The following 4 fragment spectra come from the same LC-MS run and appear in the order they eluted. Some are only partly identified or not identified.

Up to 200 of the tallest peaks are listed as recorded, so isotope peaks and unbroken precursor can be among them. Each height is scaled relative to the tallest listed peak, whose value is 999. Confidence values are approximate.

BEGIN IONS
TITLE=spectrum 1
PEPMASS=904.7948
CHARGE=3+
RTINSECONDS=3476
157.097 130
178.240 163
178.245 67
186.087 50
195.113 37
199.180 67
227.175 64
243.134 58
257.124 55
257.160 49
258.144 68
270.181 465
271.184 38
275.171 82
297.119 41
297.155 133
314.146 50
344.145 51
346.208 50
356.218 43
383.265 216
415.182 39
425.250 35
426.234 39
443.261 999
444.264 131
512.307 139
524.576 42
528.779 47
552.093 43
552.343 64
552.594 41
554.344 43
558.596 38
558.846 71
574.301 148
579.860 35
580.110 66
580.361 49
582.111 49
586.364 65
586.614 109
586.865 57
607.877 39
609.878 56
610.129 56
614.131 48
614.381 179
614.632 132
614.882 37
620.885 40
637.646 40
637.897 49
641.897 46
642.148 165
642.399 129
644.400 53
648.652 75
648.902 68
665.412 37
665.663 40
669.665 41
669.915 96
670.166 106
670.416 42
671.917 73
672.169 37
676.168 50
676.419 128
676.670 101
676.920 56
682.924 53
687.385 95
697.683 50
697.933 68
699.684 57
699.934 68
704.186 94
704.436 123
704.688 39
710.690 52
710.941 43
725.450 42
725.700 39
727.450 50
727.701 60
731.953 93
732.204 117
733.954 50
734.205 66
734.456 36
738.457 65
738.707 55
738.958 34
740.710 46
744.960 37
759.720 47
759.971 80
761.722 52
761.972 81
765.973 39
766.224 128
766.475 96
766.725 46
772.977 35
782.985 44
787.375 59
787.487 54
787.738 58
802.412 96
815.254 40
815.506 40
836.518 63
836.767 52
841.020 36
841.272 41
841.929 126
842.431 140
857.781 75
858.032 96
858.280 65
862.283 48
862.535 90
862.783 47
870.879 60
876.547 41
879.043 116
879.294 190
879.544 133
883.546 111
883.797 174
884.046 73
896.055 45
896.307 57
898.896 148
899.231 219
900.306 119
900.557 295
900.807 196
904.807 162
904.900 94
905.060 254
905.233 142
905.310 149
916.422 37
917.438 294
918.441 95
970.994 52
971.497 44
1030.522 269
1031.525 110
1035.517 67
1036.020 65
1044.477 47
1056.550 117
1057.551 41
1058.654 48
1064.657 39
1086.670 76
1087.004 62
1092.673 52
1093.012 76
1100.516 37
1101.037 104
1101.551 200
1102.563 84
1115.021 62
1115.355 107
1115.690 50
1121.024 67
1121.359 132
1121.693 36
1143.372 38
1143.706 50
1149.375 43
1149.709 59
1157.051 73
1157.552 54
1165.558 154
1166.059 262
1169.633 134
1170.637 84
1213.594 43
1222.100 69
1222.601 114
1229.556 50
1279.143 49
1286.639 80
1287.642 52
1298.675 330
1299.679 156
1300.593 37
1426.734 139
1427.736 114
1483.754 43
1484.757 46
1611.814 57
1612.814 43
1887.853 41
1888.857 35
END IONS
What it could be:
#1 [Carbamyl]-LLIEMEQRLEQGQAIDDLMPAQK (prob. 80%)
Observed mass: 2711.363 Da
Assigned peaks: y2 +QK at 275.171, y3 +A at 346.208, y4 +P at 443.261, y5 +M at 574.301, y6 +L at 687.385, y7 +D at 802.412, y8 +D at 917.438, y9 +I at 1030.522, y10 +A at 1101.551, y12 +GQ at 1286.639, y17++ at 970.994, y18++ +E at 1035.517, y19++ +M at 1101.037, y20++ +E at 1165.558, y21++ +I at 1222.100, b1 +[Carbamyl]-L at 157.097, b2 +L at 270.181, b3 +I at 383.265, b4 +E at 512.307, b8 at 1056.550, b8++ at 528.779, b9 +L at 1169.633, b10 +E at 1298.675, b11 +Q at 1426.734, b12 +G at 1483.754, b13 +Q at 1611.814, b14++ +A at 841.929, y2-H2O at 257.160, y2-NH3 at 258.144, y4-H2O at 425.250, y4-NH3 at 426.234, y20-NH3++ at 1157.051, y21-NH3++ at 1213.594, int(QG) at 186.087, int(LI-CO) at 199.180, int(LI) at 227.175, int(IE) at 243.134, int(GQA) at 257.124, int(PAQ) at 297.155, int(QGQ) at 314.146, int(IDD) at 344.145, int(LIE) at 356.218, int(AIDD) at 415.182, b2 M+1 at 271.184, y4 M+1 at 444.264, b14++ M+1 at 842.431, y8 M+1 at 918.441, y17++ M+1 at 971.497, y9 M+1 at 1031.525, y18++ M+1 at 1036.020, b8 M+1 at 1057.551, y10 M+1 at 1102.563, y20-NH3++ M+1 at 1157.552, y20++ M+1 at 1166.059, b9 M+1 at 1170.637, y21++ M+1 at 1222.601, y12 M+1 at 1287.642, b10 M+1 at 1299.679, b11 M+1 at 1427.736, b12 M+1 at 1484.757, b13 M+1 at 1612.814

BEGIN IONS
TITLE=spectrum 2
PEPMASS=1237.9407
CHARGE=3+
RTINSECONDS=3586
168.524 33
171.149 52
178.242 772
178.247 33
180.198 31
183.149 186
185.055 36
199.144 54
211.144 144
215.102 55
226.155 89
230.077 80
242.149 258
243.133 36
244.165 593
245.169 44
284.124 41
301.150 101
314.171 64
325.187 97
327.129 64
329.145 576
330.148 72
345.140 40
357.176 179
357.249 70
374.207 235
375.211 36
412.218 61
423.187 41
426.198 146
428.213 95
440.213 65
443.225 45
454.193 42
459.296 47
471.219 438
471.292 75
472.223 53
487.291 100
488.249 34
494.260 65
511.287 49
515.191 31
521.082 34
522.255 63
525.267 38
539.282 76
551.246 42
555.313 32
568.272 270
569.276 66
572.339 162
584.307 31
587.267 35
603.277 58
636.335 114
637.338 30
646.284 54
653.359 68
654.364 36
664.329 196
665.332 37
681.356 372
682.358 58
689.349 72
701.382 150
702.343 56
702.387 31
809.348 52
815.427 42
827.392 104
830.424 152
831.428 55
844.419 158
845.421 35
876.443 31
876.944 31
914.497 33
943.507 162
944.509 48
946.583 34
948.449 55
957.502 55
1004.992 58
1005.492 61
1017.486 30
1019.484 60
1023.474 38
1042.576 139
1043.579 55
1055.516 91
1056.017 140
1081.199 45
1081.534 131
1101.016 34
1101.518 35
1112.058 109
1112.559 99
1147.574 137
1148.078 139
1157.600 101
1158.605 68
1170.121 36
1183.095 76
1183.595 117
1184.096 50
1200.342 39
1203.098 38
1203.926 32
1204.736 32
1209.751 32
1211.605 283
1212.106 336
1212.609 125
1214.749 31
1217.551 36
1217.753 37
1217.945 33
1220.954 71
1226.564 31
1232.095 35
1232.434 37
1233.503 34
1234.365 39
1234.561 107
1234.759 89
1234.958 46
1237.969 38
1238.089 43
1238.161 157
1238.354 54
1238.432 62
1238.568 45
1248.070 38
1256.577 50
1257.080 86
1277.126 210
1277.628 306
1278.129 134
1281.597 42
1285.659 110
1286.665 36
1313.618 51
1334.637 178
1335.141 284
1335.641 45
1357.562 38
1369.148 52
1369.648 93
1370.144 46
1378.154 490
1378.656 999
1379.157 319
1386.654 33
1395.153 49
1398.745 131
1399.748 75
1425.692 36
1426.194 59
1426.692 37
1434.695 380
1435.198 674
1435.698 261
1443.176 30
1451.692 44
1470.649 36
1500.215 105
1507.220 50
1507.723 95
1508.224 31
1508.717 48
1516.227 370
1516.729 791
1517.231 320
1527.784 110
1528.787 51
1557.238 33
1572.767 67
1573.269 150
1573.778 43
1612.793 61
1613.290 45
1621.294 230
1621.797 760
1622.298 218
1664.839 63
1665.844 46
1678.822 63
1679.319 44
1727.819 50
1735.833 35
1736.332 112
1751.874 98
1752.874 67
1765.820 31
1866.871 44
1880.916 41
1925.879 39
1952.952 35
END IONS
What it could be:
#1 [Carbamyl]-VVDNPIYLSDMGAALTGAESHELQDVLEETNIPK (prob. 50%)
Observed mass: 3710.800 Da
Assigned peaks: y2 +PK at 244.165, y3 +I at 357.249, y4 +N at 471.292, y5 +T at 572.339, y6 +E at 701.382, y7 +E at 830.424, y8 +L at 943.507, y9 +V at 1042.576, y10 +D at 1157.600, y11 +Q at 1285.659, y12 +L at 1398.745, y13 +E at 1527.784, y14 +H at 1664.839, y15 +S at 1751.874, y15++ at 876.443, y16 +E at 1880.916, y18++ +GA at 1004.992, y19++ +T at 1055.516, y20++ +L at 1112.058, y21++ +A at 1147.574, y22++ +A at 1183.095, y23++ +G at 1211.605, y24++ +M at 1277.126, y25++ +D at 1334.637, y26++ +S at 1378.154, y27++ +L at 1434.695, y28++ +Y at 1516.227, y29++ +I at 1572.767, y30++ +P at 1621.294, y32++ +DN at 1735.833, b2 +[Carbamyl]-VV at 242.149, b3 +D at 357.176, b4 +N at 471.219, b5 +P at 568.272, b6 +I at 681.356, b7 +Y at 844.419, b8 +L at 957.502, y2-H2O at 226.155, y5-NH3 at 555.313, y23-NH3++ at 1203.098, y26-H2O++ at 1369.148, y27-H2O++ at 1425.692, y28-H2O++ at 1507.220, y30-NH3++ at 1612.793, b4-NH3 at 454.193, b5-NH3 at 551.246, b6-NH3 at 664.329, b7-NH3 at 827.392, a4 at 443.225, a6 at 653.359, int(PI-CO) at 183.149, int(PI) at 211.144, int(VD) at 215.102, int(DN) at 230.077, int(EL) at 243.133, int(NPI) at 325.187, int(DNP) at 327.129, int(VDN) at 329.145, int(ETN) at 345.140, int(PIY) at 374.207, int(VDNP) at 426.198, int(DNPI) at 440.213, int(PIYL) at 487.291, int(NPIY) at 488.249, int(PIYLSD) at 689.349, y2 M+1 at 245.169, int(VDN) M+1 at 330.148, int(PIY) M+1 at 375.211, b4 M+1 at 472.223, b5 M+1 at 569.276, a6 M+1 at 654.364, b6-NH3 M+1 at 665.332, b6 M+1 at 682.358, y6 M+1 at 702.387, y7 M+1 at 831.428, b7 M+1 at 845.421, y15++ M+1 at 876.944, y8 M+1 at 944.509, y18++ M+1 at 1005.492, y9 M+1 at 1043.579, y19++ M+1 at 1056.017, y20++ M+1 at 1112.559, y21++ M+1 at 1148.078, y10 M+1 at 1158.605, y22++ M+1 at 1183.595, y22++ M+2 at 1184.096, y23++ M+1 at 1212.106, y23++ M+2 at 1212.609, y24++ M+1 at 1277.628, y24++ M+2 at 1278.129, y11 M+1 at 1286.665, y25++ M+1 at 1335.141, y25++ M+2 at 1335.641, y26-H2O++ M+1 at 1369.648, y26-H2O++ M+2 at 1370.144, y26++ M+1 at 1378.656, y26++ M+2 at 1379.157, y12 M+1 at 1399.748, y27-H2O++ M+1 at 1426.194, y27-H2O++ M+2 at 1426.692, y27++ M+1 at 1435.198, y27++ M+2 at 1435.698, y28-H2O++ M+1 at 1507.723, y28-H2O++ M+2 at 1508.224, y28-H2O++ M+3 at 1508.717, y28++ M+1 at 1516.729, y28++ M+2 at 1517.231, y13 M+1 at 1528.787, y29++ M+1 at 1573.269, y29++ M+2 at 1573.778, y30-NH3++ M+1 at 1613.290, y30++ M+1 at 1621.797, y30++ M+2 at 1622.298, y14 M+1 at 1665.844, y32++ M+1 at 1736.332, y15 M+1 at 1752.874

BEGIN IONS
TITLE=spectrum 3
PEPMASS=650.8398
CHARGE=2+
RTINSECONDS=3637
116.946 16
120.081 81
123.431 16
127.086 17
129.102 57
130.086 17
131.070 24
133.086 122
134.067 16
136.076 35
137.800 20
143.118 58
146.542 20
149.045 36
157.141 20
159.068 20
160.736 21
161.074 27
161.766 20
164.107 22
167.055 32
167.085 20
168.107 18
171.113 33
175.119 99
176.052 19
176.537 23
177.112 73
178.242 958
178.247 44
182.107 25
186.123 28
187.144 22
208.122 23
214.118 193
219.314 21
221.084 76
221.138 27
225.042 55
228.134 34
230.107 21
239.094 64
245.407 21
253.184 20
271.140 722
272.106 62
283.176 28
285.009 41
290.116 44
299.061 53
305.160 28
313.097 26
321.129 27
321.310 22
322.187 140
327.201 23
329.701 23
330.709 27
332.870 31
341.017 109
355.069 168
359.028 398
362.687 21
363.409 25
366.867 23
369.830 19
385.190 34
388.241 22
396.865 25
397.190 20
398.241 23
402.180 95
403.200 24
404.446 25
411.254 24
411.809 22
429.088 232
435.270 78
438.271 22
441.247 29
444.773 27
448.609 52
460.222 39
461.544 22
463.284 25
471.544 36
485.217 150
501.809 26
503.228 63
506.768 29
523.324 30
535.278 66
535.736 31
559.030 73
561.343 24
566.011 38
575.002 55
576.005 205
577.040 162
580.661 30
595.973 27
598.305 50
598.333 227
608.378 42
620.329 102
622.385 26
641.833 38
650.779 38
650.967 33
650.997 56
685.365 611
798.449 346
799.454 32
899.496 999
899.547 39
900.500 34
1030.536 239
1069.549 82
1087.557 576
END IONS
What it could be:
#1 [Carbamyl]-GLGMTLSYLFR (prob. 85%)
Mass error: +0.4 ppm | Cleavages seen: 9 of 10 | Protein match: NADH dehydrogenase [ubiquinone] iron-sulfur protein 8, mitochondrial (NDUFS8, O00217) | Observed mass: 1299.665 Da
Assigned peaks: y1 +R at 175.119, y2 +F at 322.187, y3 +L at 435.270, y4 +Y at 598.333, y5 +S at 685.365, y6 +L at 798.449, y7 +T at 899.496, y8 +M at 1030.536, y9 +G at 1087.557, b2 +[Carbamyl]-GL at 214.118, b3 +G at 271.140, b4 +M at 402.180, b5 +T at 503.228, y2-NH3 at 305.160, y7-H2O++ at 441.247, y8-H2O++ at 506.768, y9-H2O at 1069.549, y9-H2O++ at 535.278, b5-H2O at 485.217, b6-H2O at 598.305, a2 at 186.123, prec-H2O++ at 641.833, int(LG-CO) at 143.118, int(LG) at 171.113, int(GMT-H2O) at 272.106, int(GMT) at 290.116, int(LGMT) at 403.200, Imm-F at 120.081, Imm-Y at 136.076, y6 M+1 at 799.454, y7 M+1 at 900.500

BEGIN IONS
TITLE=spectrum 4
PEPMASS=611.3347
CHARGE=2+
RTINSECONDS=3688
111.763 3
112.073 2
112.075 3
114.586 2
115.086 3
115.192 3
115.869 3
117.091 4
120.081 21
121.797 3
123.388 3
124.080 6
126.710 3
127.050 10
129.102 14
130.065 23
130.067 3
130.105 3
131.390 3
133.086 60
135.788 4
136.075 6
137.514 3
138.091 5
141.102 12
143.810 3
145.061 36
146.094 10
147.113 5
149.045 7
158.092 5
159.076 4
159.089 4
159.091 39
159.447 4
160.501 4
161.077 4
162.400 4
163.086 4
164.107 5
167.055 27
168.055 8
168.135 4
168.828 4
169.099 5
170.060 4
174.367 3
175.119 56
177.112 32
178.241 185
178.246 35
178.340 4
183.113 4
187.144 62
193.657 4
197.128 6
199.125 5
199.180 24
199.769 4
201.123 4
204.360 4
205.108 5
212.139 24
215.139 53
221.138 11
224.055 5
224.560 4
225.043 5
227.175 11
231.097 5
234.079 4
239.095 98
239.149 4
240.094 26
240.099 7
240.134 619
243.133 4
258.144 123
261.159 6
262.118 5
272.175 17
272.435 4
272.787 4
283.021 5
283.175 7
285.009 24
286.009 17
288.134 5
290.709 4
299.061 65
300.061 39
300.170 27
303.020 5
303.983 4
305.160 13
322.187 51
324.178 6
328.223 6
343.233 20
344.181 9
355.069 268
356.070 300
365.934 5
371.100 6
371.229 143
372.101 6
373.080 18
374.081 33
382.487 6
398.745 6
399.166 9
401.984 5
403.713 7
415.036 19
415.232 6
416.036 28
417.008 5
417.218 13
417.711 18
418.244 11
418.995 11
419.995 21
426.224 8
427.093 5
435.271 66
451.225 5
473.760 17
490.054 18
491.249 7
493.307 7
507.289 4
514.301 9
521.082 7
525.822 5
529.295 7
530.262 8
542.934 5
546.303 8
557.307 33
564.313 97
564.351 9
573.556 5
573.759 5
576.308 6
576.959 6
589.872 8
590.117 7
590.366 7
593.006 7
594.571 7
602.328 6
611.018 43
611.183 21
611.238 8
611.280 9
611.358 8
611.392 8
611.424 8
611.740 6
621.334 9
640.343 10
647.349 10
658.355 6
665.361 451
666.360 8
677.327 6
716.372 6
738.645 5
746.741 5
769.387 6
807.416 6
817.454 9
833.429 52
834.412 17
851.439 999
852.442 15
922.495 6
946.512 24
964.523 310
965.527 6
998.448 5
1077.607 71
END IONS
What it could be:
#1 [Carbamyl]-TLLWTELFR (prob. 90%)
Mass error: -0.4 ppm | Cleavages seen: 8 of 8 | Protein match: NADH dehydrogenase [ubiquinone] iron-sulfur protein 8, mitochondrial (NDUFS8, O00217) | Observed mass: 1220.655 Da
Assigned peaks: y1 +R at 175.119, y2 +F at 322.187, y3 +L at 435.271, y4 +E at 564.313, y5 +T at 665.361, y6 +W at 851.439, y6++ at 426.224, y7 +L at 964.523, y8 +L at 1077.607, b1 +[Carbamyl]-T at 145.061, b2 +L at 258.144, b3 +L at 371.229, b4 +W at 557.307, b5 +T at 658.355, y1-NH3 at 158.092, y2-NH3 at 305.160, y3-NH3 at 418.244, y4-H2O at 546.303, y5-H2O at 647.349, y5-H2O++ at 324.178, y6-H2O at 833.429, y6-NH3 at 834.412, y6-H2O++ at 417.218, y6-NH3++ at 417.711, y7-H2O at 946.512, y7-H2O++ at 473.760, b2-H2O at 240.134, b5-H2O at 640.343, b6-H2O at 769.387, a3 at 343.233, prec-H2O++ at 602.328, int(LL-CO) at 199.180, int(EL-CO) at 215.139, int(LL) at 227.175, int(TE) at 231.097, int(EL) at 243.133, int(LF) at 261.159, int(LW-CO) at 272.175, int(WT) at 288.134, int(LW) at 300.170, int(TEL) at 344.181, int(TELF) at 491.249, int(LLWT) at 514.301, int(LWTE) at 530.262, Imm-F at 120.081, Imm-W at 159.091, y5 M+1 at 666.360, y6 M+1 at 852.442, y7 M+1 at 965.527

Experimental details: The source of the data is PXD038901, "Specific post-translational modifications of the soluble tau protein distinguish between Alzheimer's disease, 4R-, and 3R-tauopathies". Taxon: Homo sapiens. Sample details: material: post mortem brain cortex. The proteins had been digested by trypsin. The mass spectrometer used was Orbitrap Fusion Lumos, with HCD as the fragmentation method.